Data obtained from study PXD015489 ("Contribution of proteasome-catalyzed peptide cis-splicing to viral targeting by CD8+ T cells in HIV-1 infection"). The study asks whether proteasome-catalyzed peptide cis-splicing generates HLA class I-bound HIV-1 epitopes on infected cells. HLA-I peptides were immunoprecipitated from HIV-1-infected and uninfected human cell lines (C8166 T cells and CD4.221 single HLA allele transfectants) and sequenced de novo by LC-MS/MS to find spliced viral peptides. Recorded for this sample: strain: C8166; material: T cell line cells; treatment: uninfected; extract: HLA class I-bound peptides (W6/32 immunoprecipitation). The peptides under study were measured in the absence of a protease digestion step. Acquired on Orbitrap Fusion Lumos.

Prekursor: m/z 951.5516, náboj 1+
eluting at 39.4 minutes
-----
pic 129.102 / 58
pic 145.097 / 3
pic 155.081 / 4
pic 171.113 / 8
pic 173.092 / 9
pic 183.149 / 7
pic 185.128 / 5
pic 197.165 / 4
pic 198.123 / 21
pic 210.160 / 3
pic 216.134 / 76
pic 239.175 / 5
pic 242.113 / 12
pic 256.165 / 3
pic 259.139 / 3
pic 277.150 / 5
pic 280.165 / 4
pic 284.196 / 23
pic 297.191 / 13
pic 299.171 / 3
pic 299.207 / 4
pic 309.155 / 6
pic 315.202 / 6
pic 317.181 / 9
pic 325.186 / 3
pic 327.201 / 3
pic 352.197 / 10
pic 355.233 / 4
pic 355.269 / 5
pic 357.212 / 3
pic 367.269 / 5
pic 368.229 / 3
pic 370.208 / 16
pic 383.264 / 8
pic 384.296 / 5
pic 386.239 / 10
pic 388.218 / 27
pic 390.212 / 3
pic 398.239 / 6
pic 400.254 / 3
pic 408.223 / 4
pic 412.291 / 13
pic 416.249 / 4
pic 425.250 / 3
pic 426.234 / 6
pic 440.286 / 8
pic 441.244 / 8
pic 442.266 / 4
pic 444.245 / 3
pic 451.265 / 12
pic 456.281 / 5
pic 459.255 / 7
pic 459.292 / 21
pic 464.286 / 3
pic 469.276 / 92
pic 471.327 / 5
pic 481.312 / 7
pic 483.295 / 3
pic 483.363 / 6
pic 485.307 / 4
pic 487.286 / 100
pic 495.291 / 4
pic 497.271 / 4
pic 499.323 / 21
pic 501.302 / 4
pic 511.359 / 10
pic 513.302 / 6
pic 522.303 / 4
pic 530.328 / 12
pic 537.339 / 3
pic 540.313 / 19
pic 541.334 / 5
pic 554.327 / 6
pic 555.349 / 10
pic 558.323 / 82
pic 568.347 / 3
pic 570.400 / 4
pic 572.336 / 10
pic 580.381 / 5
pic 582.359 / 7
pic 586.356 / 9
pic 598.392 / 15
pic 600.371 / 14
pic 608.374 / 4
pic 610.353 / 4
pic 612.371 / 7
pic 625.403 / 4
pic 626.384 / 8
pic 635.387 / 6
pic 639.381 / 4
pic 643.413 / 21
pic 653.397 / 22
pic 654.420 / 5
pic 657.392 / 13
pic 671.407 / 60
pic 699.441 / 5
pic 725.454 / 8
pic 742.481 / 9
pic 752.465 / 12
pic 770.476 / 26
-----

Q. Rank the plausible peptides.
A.
#1 ATSKVALVY - very strong, 99%

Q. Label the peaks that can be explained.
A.
b(2) +AT	173.09
b(4) +SK	388.22
b(5) +V	487.29
b(6) +A	558.32
b(7) +L	671.41
b(8) +V	770.48
b(4)-H2O	370.21
b(5)-H2O	469.28
b(6)-H2O	540.31
b(7)-H2O	653.40
b(8)-H2O	752.47
a(2)	145.10
a(5)	459.29
a(6)	530.33
a(7)	643.41
a(8)	742.48
internal VAL	284.20
internal SKV-H2O	297.19
internal TSK-H2O	299.17
internal KVA	299.21
internal SKV	315.20
internal TSK	317.18
internal VALV	383.26
internal SKVA	386.24
internal KVAL	412.29
internal TSKV	416.25

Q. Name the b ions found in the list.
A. b2, b4, b5, b6, b7 and b8.